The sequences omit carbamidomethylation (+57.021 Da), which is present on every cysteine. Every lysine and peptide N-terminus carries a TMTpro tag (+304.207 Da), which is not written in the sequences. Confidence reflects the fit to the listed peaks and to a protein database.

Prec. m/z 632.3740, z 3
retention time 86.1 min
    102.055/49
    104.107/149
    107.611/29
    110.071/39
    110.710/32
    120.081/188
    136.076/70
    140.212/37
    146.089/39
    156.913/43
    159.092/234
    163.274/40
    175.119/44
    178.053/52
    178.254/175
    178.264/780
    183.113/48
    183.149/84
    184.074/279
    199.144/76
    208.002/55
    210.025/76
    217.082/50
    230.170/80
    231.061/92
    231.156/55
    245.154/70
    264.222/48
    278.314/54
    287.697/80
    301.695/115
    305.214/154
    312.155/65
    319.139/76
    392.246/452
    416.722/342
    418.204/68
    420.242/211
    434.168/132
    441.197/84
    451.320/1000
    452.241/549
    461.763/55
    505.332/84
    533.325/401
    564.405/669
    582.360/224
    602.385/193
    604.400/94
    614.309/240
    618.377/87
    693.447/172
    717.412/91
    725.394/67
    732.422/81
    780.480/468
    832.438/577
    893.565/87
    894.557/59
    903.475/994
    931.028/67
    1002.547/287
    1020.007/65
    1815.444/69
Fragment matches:
| m/z | ion |
|---|---|
| 451.32 | y1 +K |
| 564.41 | y2 +L |
| 693.45 | y3 +E |
| 780.48 | y4 +S |
| 893.57 | y5 +L |
| 392.25 | b1 +S |
| 602.39 | b3 +PL |
| 717.41 | b4 +D |
| 832.44 | b5 +D |
| 903.48 | b6 +A |
| 1002.55 | b7 +V |
| 217.08 | int. SE |
| 231.06 | int. DD |
| 441.20 | int. PLDD |
| 102.06 | imm E |
| 305.21 | intact tag |
Assignment: SPLDDAVLSELK
ID confidence: very high, 99%
Lower-ranked matches: none
Chemical formula: C72[13C]14H145N15[15N]4O27
Monoisotopic mass: 1894.0908 Da
Mass error: +4.9 ppm
Share of listed intensity explained: 47%
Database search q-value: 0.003
Precursor neutral mass: 1894.100 Da
Cleavage: one end was not made by the enzyme
Stretches of unproven order: P2-L3

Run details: The sample originates from Mus musculus. Sample conditions: material: heart. For digestion, trypsin was used. The instrument was Orbitrap Fusion Lumos, and the fragmentation method was HCD.